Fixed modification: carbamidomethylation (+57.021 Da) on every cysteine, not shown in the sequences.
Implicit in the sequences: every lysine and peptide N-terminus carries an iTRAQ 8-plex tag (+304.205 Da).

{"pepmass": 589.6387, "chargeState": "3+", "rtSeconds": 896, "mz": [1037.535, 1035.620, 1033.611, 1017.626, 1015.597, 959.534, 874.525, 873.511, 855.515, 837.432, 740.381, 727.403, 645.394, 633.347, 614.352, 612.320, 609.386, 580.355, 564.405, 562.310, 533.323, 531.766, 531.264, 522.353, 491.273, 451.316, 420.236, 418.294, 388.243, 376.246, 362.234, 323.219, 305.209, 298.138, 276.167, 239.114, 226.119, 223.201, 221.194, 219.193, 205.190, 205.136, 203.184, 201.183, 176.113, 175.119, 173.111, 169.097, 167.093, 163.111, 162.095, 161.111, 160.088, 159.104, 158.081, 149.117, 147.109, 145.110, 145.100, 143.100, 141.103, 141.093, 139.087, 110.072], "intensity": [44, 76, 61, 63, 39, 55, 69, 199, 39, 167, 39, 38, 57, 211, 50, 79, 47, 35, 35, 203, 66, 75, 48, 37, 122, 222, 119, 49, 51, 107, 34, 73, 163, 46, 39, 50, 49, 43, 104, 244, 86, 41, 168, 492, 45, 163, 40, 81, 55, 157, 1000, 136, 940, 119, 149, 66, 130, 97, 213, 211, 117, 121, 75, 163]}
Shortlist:
- DAAAPAEPQAQHTR | confident
Calculated mass: 1765.9014 Da
Share of listed intensity explained: 16%
Backbone bonds with an ion: 9 of 13
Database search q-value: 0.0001
Source protein: Wolframin (WFS1, O76024)
Position in protein: 56-69
Precursor neutral mass: 1765.894 Da
Order not fixed by the main ion series: P5-E7, A10-H12
Peak annotations:
  175.119 y1 +R
  276.167 y2 +T
  612.320 y5 +AQH
  740.381 y6 +Q
  837.432 y7 +P
  420.236 b1 +D
  491.273 b2 +A
  562.310 b3 +A
  633.347 b4 +A
  110.072 immonium H

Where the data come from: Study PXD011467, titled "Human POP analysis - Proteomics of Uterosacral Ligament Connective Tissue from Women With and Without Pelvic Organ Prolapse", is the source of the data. Sample organism: Homo sapiens. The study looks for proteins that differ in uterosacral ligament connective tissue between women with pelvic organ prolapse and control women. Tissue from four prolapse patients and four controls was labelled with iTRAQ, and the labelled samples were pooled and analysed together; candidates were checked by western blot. The sample: material: uterosacral ligament connective tissue. Digested with trypsin. MS used: Q Exactive.